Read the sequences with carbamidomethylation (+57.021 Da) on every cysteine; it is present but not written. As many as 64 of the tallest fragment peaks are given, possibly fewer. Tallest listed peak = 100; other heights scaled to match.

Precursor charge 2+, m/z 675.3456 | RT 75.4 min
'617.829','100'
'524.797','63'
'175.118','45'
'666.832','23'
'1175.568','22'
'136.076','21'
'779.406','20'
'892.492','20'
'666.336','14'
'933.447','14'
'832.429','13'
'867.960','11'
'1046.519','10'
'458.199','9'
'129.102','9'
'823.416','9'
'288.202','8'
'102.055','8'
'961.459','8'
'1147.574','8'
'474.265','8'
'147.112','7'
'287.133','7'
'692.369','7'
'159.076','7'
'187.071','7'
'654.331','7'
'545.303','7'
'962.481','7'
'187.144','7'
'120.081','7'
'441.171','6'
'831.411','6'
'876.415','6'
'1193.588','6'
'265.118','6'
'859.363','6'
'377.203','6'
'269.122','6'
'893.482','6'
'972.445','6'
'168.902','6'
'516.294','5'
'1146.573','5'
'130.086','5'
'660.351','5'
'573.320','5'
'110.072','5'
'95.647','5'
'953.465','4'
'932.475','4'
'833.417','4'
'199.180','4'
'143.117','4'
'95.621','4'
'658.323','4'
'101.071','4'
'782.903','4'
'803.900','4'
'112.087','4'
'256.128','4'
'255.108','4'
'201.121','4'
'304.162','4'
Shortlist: {"DADRLSFAGIER": 0.99}
PTMs: none
Formula: C57H92N18O20
Theoretical neutral mass: 1348.6735 Da
Share of listed intensity explained: 66%
Backbone bonds with an ion: 11 of 11
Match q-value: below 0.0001
Taxon: Bacillus atrophaeus
Residues the ladder does not order: none
Peak annotations:
imm. E 102.055
imm. R-17 112.087
imm. F 120.081
a2 159.076
y1 175.118
b2 187.071
internal LS 201.121
y2-17 287.133
y2 304.162
b4-17 441.171
b4 458.199
y4 474.265
y9-17^2 516.294
y9^2 524.797
y5 545.303
y11^2 617.829
b6 658.323
precursor-18^2 666.336
precursor-17^2 666.832
y6 692.369
y7 779.406
b8 876.415
y8 892.492
b9 933.447
b10 1046.519
y10-17 1146.573
a11 1147.574
b11 1175.568

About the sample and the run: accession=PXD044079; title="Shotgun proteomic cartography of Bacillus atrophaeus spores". This sample is of Bacillus atrophaeus ATCC 9372 origin. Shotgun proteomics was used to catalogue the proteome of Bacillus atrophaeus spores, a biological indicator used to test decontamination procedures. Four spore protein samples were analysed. Sample details: strain: ATCC 9372; material: spores; extract: SDS-PAGE single band, trypsin digest. Protein cleavage by trypsin. Acquisition was done on Q Exactive HF.